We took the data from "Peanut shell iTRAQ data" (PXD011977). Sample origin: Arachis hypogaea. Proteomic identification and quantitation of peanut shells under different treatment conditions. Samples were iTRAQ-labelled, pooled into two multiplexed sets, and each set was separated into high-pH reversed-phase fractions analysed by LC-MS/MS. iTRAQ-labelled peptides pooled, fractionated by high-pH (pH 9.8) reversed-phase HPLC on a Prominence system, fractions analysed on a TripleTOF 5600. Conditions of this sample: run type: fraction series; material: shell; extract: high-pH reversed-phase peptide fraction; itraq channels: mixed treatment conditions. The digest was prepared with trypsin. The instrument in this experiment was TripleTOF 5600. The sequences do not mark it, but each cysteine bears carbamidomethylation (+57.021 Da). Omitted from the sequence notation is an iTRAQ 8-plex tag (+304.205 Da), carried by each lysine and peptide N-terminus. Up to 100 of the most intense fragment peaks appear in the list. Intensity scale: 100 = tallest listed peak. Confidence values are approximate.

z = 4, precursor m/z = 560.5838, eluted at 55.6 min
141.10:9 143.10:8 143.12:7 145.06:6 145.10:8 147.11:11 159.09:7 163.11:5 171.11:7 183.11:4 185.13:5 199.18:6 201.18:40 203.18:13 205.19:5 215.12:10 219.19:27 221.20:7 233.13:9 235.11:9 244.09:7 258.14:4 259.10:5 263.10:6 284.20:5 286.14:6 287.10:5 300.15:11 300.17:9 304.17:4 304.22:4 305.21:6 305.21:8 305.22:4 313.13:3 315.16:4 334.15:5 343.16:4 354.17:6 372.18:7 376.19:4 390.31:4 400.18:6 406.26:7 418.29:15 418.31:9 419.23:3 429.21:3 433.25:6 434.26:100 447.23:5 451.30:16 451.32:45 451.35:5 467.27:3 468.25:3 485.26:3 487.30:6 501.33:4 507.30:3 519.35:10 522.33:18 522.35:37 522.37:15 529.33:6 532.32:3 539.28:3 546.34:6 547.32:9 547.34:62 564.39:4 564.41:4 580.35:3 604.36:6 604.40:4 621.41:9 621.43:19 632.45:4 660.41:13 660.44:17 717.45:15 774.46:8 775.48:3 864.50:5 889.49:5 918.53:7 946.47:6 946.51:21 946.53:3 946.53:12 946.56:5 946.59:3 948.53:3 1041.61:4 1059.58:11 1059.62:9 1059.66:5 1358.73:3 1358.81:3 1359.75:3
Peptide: ELLGGN(deam)GILADFLVAK
Posterior probability: 0.99
Mods: deamidation on N6 | Formula: C89[13C]14H171N23[15N]2O29 | Monoisotopic mass: 2238.3085 Da | Precursor mass error: -1.1 ppm | Bonds covered: 12 of 15 | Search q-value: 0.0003 | Neutral mass: 2238.306 Da | Order taken from the database: L9-D11, F12-L13
Fragment ions: 434.26 = b1 | 547.34 = b2 | 451.32 = y1 | 522.35 = y2 | 946.51 = b7 | 621.43 = y3 | 660.44 = b3 | 717.45 = b4 | 519.35 = a2 | 1059.62 = b8 | 774.46 = b5 | 406.26 = a1 | 529.33 = b2-H2O | 286.14 = internal-N(deam)GI | 447.23 = internal-LADF | 284.20 = internal-LLG | 889.49 = b6 | 1041.61 = b8-H2O | 604.40 = y3-NH3 | 343.16 = internal-LGGN(deam) | 1358.73 = b11